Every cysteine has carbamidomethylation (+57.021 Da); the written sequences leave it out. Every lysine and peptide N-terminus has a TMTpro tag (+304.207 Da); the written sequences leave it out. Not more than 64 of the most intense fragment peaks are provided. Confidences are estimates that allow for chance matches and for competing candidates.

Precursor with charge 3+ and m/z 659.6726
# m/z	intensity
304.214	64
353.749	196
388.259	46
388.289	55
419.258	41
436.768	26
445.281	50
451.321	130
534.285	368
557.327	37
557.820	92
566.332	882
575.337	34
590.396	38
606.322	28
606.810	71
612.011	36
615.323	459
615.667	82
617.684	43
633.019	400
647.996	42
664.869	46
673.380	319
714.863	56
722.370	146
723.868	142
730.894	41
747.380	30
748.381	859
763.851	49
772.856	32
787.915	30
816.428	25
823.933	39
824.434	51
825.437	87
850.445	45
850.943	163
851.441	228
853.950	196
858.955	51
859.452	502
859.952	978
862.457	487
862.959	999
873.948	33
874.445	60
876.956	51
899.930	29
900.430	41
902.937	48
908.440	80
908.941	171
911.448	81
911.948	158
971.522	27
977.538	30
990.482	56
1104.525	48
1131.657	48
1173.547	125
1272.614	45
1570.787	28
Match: NDVDNQNS[Phospho]VRK
Match probability: 0.99
PTMs: phosphorylation on S8 | Elemental formula: C66[13C]14H136N21[15N]4O30P | Bond coverage: 8 of 10 | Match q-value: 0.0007 | Observed mass: 1975.996 Da | Stretches of unproven order: V3-D4, N5-Q6
Fragment matches: 566.332 = y7-98^2, 748.381 = b4, 615.323 = y7^2, 534.285 = b2, 673.380 = y9-98^2, 353.749 = y3^2, 722.370 = y9^2, 451.321 = y1, 1173.547 = b8-98, 606.810 = y7-17^2, 304.214 = y2^2, 990.482 = b6, 714.863 = b10-98^2, 445.281 = y5-98^2, 763.851 = b10^2, 1104.525 = b7, 1131.657 = y7-98, 388.259 = y4-98^2, 1272.614 = b9-98, 419.258 = b1, 730.894 = y10-98^2, 590.396 = y2-17

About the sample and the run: The sample derives from Plasmodium falciparum 3D7. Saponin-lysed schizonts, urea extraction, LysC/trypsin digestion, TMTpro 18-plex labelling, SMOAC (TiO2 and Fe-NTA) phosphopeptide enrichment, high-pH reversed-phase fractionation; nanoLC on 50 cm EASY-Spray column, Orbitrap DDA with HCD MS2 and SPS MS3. Experimental condition: strain: 3D7; material: schizonts; treatment: compound 2 for 2 h then washout for 15 min; extract: phosphopeptides (SMOAC TiO2 and Fe-NTA), high pH reversed-phase fraction; tmt mix: PKG-GFP control, pkg T695A and pkg T695E lines (rapamycin treated), 3 biological x 2 technical replicates; fraction: 4. Cleavage enzyme: trypsin. The spectra come from Orbitrap Eclipse, and fragmentation was by CID.